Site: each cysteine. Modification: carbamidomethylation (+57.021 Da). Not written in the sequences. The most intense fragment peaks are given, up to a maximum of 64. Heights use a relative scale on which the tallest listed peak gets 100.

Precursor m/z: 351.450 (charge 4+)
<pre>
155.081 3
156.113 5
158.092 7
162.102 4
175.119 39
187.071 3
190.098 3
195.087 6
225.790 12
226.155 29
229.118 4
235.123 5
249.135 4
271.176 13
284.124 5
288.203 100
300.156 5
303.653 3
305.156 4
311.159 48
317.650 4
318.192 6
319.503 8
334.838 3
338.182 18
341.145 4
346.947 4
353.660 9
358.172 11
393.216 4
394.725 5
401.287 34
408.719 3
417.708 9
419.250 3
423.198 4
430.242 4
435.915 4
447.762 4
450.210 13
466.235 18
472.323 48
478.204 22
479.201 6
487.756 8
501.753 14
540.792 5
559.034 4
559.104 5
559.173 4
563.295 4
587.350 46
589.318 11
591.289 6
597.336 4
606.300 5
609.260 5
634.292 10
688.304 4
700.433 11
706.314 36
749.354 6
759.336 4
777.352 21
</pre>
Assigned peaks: 175.119: y1 +R | 288.203: y2 +L | 401.287: y3 +L | 472.323: y4 +A | 587.350: y5 +D | 700.433: y6 +L | 419.250: y7^2 +H | 447.762: y8^2 +G | 540.792: y10^2 +GE | 589.318: y11^2 +P | 393.216: y11^3 | 435.915: y12^3 +K | 226.155: b2 +PK | 235.123: b7^3 | 408.719: b8^2 +L | 466.235: b9^2 +D | 311.159: b9^3 | 501.753: b10^2 +A | 334.838: b10^3 | 158.092: y1-NH3 | 271.176: y2-NH3 | 346.947: prec-H2O^4 | 155.081: int PG | 187.071: int GE | 195.087: int GH | 229.118: int LD | 284.124: int PGE | 300.156: int LDA | 341.145: int PGEG | 423.198: int GHLD | 478.204: int PGEGH | 591.289: int PGEGHL
What it could be: {"PKPGEGHLDALLR": 0.99}
Modifications: none
Monoisotopic mass: 1401.7728 Da
Bond coverage: 11 of 12
Protein: Puromycin-sensitive aminopeptidase (NPEPPS, P55786)
Residues: 694-706
Taxon: Homo sapiens
Stretches of unproven order: G4-E5

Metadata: The sample material stems from Homo sapiens. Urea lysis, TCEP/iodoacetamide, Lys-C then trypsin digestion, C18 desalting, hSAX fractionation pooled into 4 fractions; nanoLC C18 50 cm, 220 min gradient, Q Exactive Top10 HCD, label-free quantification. Sample details: strain: NB4; material: cells; medium: RPMI-1640; method: label-free nanoLC-MS/MS, Q Exactive, Top10 HCD. Precursors were fragmented using HCD.